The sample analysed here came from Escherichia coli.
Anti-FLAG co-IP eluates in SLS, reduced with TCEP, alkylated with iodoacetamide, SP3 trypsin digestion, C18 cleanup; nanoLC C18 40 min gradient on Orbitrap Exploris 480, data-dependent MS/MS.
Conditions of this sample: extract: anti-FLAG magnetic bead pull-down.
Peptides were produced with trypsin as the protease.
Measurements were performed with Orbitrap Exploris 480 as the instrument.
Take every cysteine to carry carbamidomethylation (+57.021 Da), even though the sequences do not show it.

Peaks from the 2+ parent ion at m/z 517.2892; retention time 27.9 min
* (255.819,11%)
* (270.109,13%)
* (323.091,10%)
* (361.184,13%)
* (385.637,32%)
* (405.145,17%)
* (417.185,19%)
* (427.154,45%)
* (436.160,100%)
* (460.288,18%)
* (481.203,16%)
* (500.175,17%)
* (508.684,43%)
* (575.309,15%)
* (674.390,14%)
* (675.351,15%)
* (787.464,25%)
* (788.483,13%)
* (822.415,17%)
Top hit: VM(+15.99)LVDALTR
Assignment confidence: confident
PTMs: oxidation on M2
Chemical formula: C44H80N12O14S
Calculated monoisotopic mass: 1032.5638 Da
Precursor error: +0.1 ppm
Matched intensity: 16%
Bond coverage: 4 of 8
Protein match: Penicillin-binding protein 1B (mrcB, P02919)
Species: Escherichia coli
Observed mass: 1032.564 Da
Fragment ions: y4 = 460.288, y5 = 575.309, y6 = 674.390, y7 = 787.464